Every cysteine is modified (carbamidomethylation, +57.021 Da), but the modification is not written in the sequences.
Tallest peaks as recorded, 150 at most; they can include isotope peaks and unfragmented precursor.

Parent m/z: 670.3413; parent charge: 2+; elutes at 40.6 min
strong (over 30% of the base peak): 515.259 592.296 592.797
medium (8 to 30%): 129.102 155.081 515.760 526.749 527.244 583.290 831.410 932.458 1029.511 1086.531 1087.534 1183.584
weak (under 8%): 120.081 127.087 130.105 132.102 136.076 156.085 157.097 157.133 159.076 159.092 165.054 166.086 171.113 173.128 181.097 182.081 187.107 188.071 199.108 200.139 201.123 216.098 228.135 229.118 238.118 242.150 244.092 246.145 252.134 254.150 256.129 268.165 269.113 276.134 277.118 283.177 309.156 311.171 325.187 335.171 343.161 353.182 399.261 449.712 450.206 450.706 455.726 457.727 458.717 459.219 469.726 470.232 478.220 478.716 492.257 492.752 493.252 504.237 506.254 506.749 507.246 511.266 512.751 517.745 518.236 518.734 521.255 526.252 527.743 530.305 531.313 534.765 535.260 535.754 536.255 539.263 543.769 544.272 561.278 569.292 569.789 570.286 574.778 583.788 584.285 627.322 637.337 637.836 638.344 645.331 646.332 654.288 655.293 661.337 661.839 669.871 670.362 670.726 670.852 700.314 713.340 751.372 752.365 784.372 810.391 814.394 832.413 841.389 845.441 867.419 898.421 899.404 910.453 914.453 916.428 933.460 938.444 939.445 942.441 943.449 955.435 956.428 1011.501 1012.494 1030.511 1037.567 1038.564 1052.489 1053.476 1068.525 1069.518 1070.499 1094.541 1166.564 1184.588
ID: GVPGPTWDRGANL, confident
Modified residues: none | Mass error: -0.0 ppm | Intensity explained: 76% | Backbone bonds with an ion: 9 of 12 | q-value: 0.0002 | Taxon: Homo sapiens | Measured neutral mass: 1338.668 Da | Order taken from the database: G1-V2, R9-A11
Peak assignments:
| m/z | ion |
|---|---|
| 127.087 | internal PG-CO |
| 129.102 | a_2 |
| 130.105 | a_2 13C |
| 132.102 | y_1 |
| 155.081 | internal PG |
| 156.085 | internal PG 13C |
| 157.097 | b_2 |
| 159.092 | Imm-W |
| 171.113 | internal PT-CO |
| 181.097 | internal PT-H2O |
| 199.108 | internal PT |
| 228.135 | y_2-H2O |
| 229.118 | y_2-NH3 |
| 238.118 | internal GPT-H2O |
| 246.145 | y_2 |
| 252.134 | internal PGP |
| 254.150 | b_3 |
| 256.129 | internal GPT |
| 283.177 | a_4 |
| 311.171 | b_4 |
| 353.182 | internal PGPT |
| 457.727 | y_8-H2O++ |
| 506.254 | y_9-H2O++ |
| 506.749 | y_9-NH3++ |
| 507.246 | y_9-NH3++ 13C |
| 515.259 | y_9++ |
| 515.760 | y_9++ 13C |
| 530.305 | y_5 |
| 531.313 | y_5 13C |
| 534.765 | y_10-H2O++ |
| 539.263 | b_11-NH3++ |
| 543.769 | y_10++ |
| 544.272 | y_10++ 13C |
| 583.290 | y_11-H2O++ |
| 583.788 | y_11-H2O++ 13C |
| 584.285 | y_11-H2O++ 13C2 |
| 592.296 | y_11++ |
| 592.797 | y_11++ 13C |
| 627.322 | y_6-H2O |
| 645.331 | y_6 |
| 646.332 | y_6 13C |
| 654.288 | internal PGPTWD |
| 655.293 | internal PGPTWD 13C |
| 661.337 | prec-H2O++ |
| 661.839 | prec-H2O++ 13C |
| 713.340 | internal PTWDRG |
| 831.410 | y_7 |
| 832.413 | y_7 13C |
| 914.453 | y_8-H2O |
| 932.458 | y_8 |
| 933.460 | y_8 13C |
| 1011.501 | y_9-H2O |
| 1029.511 | y_9 |
| 1030.511 | y_9 13C |
| 1068.525 | y_10-H2O |
| 1086.531 | y_10 |
| 1087.534 | y_10 13C |
| 1094.541 | b_11 |
| 1166.564 | y_11-NH3 |
| 1183.584 | y_11 |
| 1184.588 | y_11 13C |

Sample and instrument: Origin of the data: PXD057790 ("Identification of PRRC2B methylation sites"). Sample source (organism): Homo sapiens. The sample: strain: HEK 293T; extract: chymotrypsin digest. The proteins underwent chymotrypsin digestion. Fragment spectra were generated by HCD and measured on Q Exactive.